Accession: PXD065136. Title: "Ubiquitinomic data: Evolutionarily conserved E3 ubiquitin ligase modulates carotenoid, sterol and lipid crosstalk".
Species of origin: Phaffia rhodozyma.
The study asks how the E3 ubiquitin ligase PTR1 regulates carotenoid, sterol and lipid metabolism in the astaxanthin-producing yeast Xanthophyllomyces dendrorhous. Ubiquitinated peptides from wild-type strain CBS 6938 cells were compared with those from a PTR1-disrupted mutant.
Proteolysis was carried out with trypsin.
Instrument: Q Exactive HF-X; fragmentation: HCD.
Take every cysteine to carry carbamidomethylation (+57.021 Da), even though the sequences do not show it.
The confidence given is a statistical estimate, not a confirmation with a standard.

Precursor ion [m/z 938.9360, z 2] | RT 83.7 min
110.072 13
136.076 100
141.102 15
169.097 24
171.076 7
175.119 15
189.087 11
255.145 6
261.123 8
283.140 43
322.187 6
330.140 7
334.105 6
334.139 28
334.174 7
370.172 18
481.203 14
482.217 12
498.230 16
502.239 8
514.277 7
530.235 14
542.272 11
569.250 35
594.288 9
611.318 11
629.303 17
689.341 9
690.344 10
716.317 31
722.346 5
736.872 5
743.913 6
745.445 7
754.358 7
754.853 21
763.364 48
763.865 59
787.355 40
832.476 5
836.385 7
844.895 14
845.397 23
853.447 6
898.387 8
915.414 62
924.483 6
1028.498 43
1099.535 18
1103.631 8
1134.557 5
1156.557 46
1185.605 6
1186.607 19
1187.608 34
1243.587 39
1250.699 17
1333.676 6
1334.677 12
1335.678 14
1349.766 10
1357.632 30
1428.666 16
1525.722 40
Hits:
* STYPANSGAIQAFSCFR (0.99)
Modifications: only the fixed ones
Chemical formula: C82H121N23O26S
Calculated mass: 1875.8574 Da
Precursor error: +0.0 ppm
Intensity explained: 74%
Cleavages seen: 15 of 16
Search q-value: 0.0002
Organism: Phaffia rhodozyma
Order taken from the database: S1-T2
Explained peaks: 136.076 is Imm-Y | 915.414 is y7 | 763.865 is y14^2 isotope | 763.364 is y14^2 | 1156.557 is y10 | 283.140 is internal PAN | 1028.498 is y8 | 1525.722 is y14 | 787.355 is y6 | 1243.587 is y11 | 569.250 is y4 | 716.317 is y5 | 1357.632 is y12 | 334.139 is b3-H2O | 169.097 is internal PA | 845.397 is y15^2 isotope | 754.853 is y14-NH3^2 | 1099.535 is y9 | 370.172 is internal PANS | 498.230 is internal PANSGA | 1428.666 is y13 | 175.119 is y1 | 141.102 is internal PA-CO | 844.895 is y15^2 | 482.217 is y3 | 189.087 is b2 | 261.123 is internal YP | 898.387 is y7-NH3 | 171.076 is b2-H2O | 754.358 is y14-H2O^2 | 330.140 is internal ANSG | 836.385 is y15-NH3^2 | 322.187 is y2